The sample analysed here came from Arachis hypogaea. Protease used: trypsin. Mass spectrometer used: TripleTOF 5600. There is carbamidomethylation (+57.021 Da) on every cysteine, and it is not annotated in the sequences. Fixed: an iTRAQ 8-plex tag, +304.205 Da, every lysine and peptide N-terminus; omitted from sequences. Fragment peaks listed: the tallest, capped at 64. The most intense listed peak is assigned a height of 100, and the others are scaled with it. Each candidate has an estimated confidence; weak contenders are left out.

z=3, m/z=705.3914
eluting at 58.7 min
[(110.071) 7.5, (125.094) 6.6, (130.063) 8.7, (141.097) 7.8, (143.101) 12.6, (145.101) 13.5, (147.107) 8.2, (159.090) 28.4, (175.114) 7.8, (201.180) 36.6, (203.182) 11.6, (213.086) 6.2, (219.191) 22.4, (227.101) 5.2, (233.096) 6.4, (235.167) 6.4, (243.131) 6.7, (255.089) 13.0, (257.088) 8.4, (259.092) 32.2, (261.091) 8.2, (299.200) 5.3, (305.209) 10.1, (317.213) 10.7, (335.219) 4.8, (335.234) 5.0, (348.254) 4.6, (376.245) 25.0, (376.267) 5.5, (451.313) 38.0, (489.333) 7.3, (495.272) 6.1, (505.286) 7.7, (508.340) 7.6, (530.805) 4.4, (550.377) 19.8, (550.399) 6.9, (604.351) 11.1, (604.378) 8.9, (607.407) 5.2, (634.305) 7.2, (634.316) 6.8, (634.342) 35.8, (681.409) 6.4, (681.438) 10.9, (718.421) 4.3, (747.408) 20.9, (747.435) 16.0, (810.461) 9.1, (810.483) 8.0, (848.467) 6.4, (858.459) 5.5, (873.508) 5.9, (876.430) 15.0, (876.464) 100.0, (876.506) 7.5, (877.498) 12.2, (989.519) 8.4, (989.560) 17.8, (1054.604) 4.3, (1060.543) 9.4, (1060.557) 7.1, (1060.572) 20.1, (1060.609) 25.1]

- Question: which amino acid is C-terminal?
  Lysine (K)

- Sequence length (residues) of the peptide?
  It contains 13 residues.

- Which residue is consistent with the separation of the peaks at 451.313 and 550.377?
  Peak-to-peak difference 99.064; matches valine (V), residue mass 99.068.

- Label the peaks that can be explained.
  whole tag	305.209
a1	348.254
b1	376.245
y1	451.313
b2	505.286
y2	550.377
b3	634.342
y3	681.438
b4	747.408
y4	810.461
b5-H2O	858.459
b5	876.464
b6	989.560
y6	1054.604
b7	1060.572

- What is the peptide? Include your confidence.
  AEELEIALMEMVK, probability 0.99